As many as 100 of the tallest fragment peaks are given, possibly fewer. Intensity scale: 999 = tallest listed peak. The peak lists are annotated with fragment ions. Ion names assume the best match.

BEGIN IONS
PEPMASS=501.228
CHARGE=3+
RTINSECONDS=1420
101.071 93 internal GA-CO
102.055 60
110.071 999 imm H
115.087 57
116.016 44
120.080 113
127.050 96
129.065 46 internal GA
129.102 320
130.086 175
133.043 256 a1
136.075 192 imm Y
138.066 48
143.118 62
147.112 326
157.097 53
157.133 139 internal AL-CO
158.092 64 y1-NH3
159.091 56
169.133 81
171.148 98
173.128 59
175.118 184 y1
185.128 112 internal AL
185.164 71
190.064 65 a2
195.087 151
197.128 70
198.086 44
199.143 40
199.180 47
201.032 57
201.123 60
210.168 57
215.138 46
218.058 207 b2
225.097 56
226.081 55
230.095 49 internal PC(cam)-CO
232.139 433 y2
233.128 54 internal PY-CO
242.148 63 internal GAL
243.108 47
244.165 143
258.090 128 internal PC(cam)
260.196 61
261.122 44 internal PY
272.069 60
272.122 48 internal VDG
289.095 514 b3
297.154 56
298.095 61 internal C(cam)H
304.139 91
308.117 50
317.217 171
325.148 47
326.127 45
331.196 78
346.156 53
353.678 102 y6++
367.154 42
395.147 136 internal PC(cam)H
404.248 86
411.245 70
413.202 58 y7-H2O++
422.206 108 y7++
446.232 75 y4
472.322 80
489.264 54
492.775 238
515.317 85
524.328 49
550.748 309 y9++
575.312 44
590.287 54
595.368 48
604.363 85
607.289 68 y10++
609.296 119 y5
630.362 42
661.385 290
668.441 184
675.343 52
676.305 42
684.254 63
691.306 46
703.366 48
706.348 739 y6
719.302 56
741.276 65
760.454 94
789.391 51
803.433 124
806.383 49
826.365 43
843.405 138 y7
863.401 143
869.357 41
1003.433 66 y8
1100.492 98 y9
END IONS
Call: C(cam)GALPC(cam)HPYVDGR - confident, 99%
Modified residues: carbamidomethylation on C1 and carbamidomethylation on C6
Share of listed intensity explained: 50%
Cleavages seen: 10 of 12
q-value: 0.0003
Protein match: Short-chain collagen C4-like (LOC116290707, A0A6P8HM03)
Residues: 205-217
Precursor neutral mass: 1500.662 Da
Probably mixed in: HGMWGDGLK, charge 2, m/z 500.74; its peaks: 147.112 [y1], 195.087 [b2], 260.196 [y2], 317.217 [y3], 326.127 [b3], 489.264 [y5], 675.343 [y6], 684.254 [b6], 741.276 [b7], 806.383 [y7], 863.401 [y8]

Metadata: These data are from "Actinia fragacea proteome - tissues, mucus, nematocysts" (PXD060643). The sample originates from Actinia fragacea. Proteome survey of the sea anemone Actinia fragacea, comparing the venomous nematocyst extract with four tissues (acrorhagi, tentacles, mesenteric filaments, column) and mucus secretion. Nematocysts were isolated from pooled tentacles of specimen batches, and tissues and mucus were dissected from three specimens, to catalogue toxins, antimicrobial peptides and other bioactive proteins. Conditions of this sample: extract: SDT buffer protein extract, trypsin digest. Proteins were digested with trypsin. Instrument for these spectra: Q Exactive HF.